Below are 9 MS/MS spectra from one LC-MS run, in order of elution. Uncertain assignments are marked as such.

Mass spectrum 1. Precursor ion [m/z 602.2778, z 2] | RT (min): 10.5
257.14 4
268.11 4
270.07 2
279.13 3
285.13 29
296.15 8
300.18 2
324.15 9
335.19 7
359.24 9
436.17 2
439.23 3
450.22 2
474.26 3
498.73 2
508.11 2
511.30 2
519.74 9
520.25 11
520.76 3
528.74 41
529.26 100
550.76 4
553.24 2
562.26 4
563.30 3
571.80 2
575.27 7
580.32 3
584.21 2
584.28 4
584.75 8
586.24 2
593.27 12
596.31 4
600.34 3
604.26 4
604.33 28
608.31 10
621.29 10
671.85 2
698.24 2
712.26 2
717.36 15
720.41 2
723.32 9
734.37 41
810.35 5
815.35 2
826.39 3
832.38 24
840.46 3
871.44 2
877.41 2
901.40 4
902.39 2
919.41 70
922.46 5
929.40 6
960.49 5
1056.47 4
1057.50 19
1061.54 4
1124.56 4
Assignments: no assignments
Assignment: not identified

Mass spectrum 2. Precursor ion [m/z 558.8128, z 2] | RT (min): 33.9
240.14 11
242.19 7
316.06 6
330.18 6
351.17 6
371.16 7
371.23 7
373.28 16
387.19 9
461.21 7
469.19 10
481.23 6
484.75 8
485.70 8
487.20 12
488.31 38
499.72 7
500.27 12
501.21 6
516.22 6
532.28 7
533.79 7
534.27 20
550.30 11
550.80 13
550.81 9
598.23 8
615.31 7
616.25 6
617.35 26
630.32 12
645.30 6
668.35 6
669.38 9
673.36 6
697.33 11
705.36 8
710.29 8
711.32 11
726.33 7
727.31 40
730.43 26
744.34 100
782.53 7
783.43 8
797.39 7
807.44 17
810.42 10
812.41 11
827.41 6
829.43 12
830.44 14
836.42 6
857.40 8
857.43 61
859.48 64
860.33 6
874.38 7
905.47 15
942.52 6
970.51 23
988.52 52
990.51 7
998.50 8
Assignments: no assignments
Assignment: none found

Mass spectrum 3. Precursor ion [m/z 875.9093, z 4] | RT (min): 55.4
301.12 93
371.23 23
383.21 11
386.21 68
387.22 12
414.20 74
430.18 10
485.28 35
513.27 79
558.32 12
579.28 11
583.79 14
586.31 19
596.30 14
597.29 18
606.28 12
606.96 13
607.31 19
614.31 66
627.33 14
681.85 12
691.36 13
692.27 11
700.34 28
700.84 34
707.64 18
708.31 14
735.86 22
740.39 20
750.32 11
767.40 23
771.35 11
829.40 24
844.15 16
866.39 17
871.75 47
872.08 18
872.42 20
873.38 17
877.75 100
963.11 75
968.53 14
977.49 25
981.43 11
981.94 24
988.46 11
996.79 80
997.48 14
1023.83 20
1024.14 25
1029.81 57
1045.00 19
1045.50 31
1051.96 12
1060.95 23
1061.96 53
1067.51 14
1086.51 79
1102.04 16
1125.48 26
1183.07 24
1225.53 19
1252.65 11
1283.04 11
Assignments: no assignments
Assignment: unassigned

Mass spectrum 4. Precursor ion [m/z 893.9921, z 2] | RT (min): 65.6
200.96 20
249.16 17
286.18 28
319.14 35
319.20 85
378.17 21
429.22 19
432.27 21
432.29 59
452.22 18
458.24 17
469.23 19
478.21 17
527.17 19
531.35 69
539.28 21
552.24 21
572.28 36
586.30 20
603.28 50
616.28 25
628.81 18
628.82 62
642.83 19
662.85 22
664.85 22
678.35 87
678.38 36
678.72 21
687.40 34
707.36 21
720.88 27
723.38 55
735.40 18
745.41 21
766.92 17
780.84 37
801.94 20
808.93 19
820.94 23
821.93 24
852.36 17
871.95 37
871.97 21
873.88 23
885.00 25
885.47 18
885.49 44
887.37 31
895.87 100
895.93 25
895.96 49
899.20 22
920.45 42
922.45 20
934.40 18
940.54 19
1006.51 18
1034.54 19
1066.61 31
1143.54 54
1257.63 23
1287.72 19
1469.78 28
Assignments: 319.20 -> y(3) | 432.29 -> y(4) | 531.35 -> y(5) | 687.40 -> y(12)++ | 801.94 -> y(14)++ | 616.28 -> b(6) | 885.47 -> b(8) | 1143.54 -> b(10) | 572.28 -> b(10)++ | 628.82 -> b(11)++ | 678.35 -> b(12)++ | 820.94 -> b(15)++ | 885.49 -> y(8)-NH3 | 885.00 -> precursor-H2O++ | 286.18 -> int(LAT)
Assignment: ALNN[+0.9840]MAIREEIVLATK (0.60); alternatively ALN[+0.9840]NMAIREEIVLATK (0.35)

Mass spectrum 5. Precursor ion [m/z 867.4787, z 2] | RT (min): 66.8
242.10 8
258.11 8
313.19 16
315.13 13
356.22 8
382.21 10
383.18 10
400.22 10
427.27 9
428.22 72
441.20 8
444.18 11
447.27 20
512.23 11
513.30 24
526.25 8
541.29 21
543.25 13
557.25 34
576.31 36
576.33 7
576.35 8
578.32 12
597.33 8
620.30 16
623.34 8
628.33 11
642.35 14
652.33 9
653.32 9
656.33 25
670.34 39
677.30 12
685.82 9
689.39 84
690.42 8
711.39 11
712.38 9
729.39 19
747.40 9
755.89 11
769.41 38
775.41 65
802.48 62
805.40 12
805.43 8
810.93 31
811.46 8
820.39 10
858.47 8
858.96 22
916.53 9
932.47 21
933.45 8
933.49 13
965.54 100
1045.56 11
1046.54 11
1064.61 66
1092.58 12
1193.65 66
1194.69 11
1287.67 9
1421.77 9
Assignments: 447.27 -> y(3) | 576.31 -> y(4) | 689.39 -> y(5) | 802.48 -> y(6) | 965.54 -> y(7) | 1064.61 -> y(8) | 1193.65 -> y(9) | 597.33 -> y(9)++ | 1421.77 -> y(11) | 711.39 -> y(11)++ | 775.41 -> y(13)++ | 810.93 -> y(14)++ | 313.19 -> b(4) | 428.22 -> b(5) | 541.29 -> b(6) | 670.34 -> b(7) | 769.41 -> b(8) | 932.47 -> b(9) | 1045.56 -> b(10) | 1287.67 -> b(12) | 652.33 -> b(7)-H2O | 400.22 -> a(5) | 513.30 -> a(6) | 642.35 -> a(7) | 858.47 -> precursor-H2O++ | 858.96 -> precursor-NH3++ | 315.13 -> int(AGAD) | 356.22 -> int(LLE)
Assignment: IAGADIEVYLLEK[+57.0215]SR (0.70)

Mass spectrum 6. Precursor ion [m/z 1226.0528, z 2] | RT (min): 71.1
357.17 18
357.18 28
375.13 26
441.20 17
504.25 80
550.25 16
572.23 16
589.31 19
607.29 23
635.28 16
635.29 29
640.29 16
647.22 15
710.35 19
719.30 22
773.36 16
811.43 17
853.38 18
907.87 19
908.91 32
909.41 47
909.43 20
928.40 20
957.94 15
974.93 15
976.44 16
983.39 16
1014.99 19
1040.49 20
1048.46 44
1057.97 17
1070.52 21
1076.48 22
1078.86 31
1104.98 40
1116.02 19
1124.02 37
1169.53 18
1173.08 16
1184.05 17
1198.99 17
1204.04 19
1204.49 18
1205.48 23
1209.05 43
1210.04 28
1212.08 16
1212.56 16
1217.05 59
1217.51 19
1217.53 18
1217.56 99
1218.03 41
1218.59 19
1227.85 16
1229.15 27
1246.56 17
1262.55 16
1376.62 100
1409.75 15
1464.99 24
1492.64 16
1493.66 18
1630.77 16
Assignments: no assignments
Assignment: none found

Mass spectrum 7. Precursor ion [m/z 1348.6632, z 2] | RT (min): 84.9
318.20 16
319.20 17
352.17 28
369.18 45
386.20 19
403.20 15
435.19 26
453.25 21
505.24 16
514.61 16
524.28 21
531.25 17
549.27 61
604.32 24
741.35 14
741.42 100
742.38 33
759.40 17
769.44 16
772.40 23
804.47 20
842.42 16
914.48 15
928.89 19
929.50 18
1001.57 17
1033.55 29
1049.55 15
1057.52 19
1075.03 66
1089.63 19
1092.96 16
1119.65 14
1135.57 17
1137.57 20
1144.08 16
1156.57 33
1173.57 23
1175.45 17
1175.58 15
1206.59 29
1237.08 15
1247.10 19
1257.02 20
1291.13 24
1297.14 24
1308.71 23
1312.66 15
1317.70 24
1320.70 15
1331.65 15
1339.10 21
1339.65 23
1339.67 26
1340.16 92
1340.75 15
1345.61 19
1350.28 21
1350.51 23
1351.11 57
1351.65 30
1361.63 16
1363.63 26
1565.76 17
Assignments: no assignments
Assignment: no confident match

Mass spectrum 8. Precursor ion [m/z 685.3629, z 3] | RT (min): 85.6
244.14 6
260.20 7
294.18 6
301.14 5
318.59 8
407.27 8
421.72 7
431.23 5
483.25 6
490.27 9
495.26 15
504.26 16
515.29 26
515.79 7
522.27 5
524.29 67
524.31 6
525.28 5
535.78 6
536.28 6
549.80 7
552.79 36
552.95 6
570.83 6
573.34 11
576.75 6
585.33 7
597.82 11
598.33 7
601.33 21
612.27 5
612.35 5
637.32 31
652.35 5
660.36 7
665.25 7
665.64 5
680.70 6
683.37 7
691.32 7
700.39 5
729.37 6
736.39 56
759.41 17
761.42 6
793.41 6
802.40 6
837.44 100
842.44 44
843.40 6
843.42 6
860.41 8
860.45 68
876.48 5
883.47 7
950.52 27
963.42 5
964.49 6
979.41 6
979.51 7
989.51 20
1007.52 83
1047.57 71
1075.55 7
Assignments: 260.20 -> y(2) | 407.27 -> y(3) | 637.32 -> y(5) | 736.39 -> y(6) | 837.44 -> y(7) | 950.52 -> y(8) | 1047.57 -> y(9) | 524.29 -> y(9)++ | 597.82 -> y(10)++ | 860.45 -> b(8) | 1007.52 -> b(9) | 515.29 -> y(9)-H2O++ | 843.40 -> b(8)-NH3 | 989.51 -> b(9)-H2O | 979.51 -> a(9)
Assignment: QVMLFSAT[-18.0106]FPLTVDDFIK (0.20); alternatively QVMLFS[-18.0106]ATFPLTVDDFIK (0.15)

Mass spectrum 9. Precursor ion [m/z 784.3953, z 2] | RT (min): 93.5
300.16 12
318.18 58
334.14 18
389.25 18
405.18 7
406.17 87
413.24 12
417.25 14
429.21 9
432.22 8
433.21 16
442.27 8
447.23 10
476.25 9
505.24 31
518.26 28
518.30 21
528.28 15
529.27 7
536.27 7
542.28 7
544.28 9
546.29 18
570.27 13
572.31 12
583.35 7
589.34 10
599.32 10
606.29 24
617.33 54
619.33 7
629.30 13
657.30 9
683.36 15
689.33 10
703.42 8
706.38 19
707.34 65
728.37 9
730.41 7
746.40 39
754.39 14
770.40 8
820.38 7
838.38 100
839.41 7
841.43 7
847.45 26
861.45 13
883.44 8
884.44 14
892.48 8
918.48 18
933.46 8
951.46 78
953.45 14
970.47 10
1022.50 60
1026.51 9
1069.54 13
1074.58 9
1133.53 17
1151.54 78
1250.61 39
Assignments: 406.17 -> y(3) | 505.24 -> y(4) | 606.29 -> y(5) | 707.34 -> y(6) | 838.38 -> y(7) | 951.46 -> y(8) | 1022.50 -> y(9) | 1151.54 -> y(10) | 1250.61 -> y(11) | 318.18 -> b(3) | 417.25 -> b(4) | 546.29 -> b(5) | 617.33 -> b(6) | 730.41 -> b(7) | 861.45 -> b(8) | 689.33 -> y(6)-H2O | 933.46 -> y(8)-H2O | 1133.53 -> y(10)-H2O | 528.28 -> b(5)-H2O | 599.32 -> b(6)-H2O | 389.25 -> a(4) | 518.30 -> a(5) | 589.34 -> a(6) | 300.16 -> int(VEA) | 334.14 -> int(MTT) | 413.24 -> int(IVEA) | 447.23 -> int(LMTT)
Assignment: FGIVEALMTTVHSY (0.99)

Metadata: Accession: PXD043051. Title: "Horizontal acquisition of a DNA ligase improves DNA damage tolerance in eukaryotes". The material is from Adineta vaga. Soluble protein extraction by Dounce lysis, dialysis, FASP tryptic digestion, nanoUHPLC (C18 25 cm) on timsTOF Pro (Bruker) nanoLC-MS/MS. Experimental condition: material: whole animal soluble protein extract. Cleaved with trypsin. Instrument of acquisition: timsTOF Pro.